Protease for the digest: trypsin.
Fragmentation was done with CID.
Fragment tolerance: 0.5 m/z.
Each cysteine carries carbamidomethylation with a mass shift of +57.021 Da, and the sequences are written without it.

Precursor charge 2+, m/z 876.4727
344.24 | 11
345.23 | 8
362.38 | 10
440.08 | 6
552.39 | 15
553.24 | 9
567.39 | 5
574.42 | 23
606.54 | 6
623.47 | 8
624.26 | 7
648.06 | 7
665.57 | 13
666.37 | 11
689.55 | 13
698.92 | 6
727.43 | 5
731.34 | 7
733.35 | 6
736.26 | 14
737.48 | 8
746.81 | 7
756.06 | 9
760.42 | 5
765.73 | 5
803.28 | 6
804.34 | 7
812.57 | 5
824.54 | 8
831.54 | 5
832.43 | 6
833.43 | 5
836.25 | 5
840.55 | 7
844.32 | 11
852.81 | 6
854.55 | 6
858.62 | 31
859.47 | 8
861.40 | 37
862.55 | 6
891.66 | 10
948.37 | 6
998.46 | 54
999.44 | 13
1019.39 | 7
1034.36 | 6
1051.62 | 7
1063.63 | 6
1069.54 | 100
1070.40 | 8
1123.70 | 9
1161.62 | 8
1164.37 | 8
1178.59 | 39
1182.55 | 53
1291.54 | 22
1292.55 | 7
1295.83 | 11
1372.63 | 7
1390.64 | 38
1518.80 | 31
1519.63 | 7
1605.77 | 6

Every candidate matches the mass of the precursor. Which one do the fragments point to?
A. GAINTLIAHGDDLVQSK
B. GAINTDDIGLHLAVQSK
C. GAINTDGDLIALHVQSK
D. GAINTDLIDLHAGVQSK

A, i.e. GAINTLIAHGDDLVQSK.

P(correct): 99%
Explained peaks: 344.24 -> y3-H2O+, 362.38 -> y3+, 440.08 -> b5-NH3+, 552.39 -> b6-H2O+, 574.42 -> y5+, 665.57 -> b7-H2O+, 689.55 -> y6+, 698.92 -> y13++, 736.26 -> b8-H2O+, 756.06 -> y14++, 804.34 -> y7+, 812.57 -> y15++, 844.32 -> y8-NH3+, 861.40 -> y8+, 862.55 -> y8+ isotope, 891.66 -> b9+, 948.37 -> b10+, 998.46 -> y9+, 999.44 -> y9+ isotope, 1051.62 -> y10-H2O+, 1063.63 -> b11+, 1069.54 -> y10+, 1070.40 -> y10+ isotope, 1161.62 -> b12-NH3+, 1178.59 -> b12+, 1182.55 -> y11+, 1291.54 -> b13+, 1292.55 -> b13+ isotope, 1295.83 -> y12+, 1372.63 -> b14-H2O+, 1390.64 -> b14+, 1518.80 -> b15+, 1519.63 -> b15+ isotope